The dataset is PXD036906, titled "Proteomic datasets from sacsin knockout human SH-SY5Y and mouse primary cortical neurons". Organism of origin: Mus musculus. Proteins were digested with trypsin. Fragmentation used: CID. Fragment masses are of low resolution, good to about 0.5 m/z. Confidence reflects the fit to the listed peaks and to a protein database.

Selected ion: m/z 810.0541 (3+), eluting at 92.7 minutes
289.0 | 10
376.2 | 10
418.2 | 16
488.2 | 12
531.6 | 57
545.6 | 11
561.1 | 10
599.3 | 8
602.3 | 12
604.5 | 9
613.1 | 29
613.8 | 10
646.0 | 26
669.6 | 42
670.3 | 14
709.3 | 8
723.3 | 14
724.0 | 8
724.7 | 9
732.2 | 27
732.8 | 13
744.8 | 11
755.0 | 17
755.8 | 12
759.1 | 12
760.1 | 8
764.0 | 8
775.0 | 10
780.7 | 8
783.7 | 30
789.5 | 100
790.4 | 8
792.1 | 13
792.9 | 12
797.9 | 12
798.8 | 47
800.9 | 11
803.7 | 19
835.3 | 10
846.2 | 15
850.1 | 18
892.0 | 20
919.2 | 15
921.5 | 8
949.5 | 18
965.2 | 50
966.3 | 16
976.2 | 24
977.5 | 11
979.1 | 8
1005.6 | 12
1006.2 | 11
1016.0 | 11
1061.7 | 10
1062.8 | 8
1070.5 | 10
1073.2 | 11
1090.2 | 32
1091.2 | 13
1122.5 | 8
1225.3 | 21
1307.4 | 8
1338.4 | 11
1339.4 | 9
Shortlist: {"[TMT6plex]-AFC[Carbamidomethyl]LEDPYLNGC[Carbamidomethyl]LDLENR": 0.99}
Precursor mass error: +0.1 ppm | Bonds covered: 12 of 17 | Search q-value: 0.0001 | Species: Mus musculus | Precursor neutral mass: 2427.140 Da
Peaks accounted for:
ion	m/z
y13(2+)	789.5
b7(2+)	531.6
b6	965.2
b9(2+)	669.6
y9	1090.2
y12(2+)	732.2
y5	646.0
y8	976.2
b8	1225.3
b13(2+)	892.0
b14(2+)	949.5
b5	850.1
b11(2+)	755.0
b6+i	966.3
y3	418.2
y7	919.2
y9+i	1091.2
y6	759.1
b15(2+)	1005.6
y10(2+)	602.3
b9	1338.4
y9(2+)	545.6
y2	289.0
b12(2+)	835.3
b16(2+)	1070.5
b9+i	1339.4
y13-18(2+)	780.7
y6+i	760.1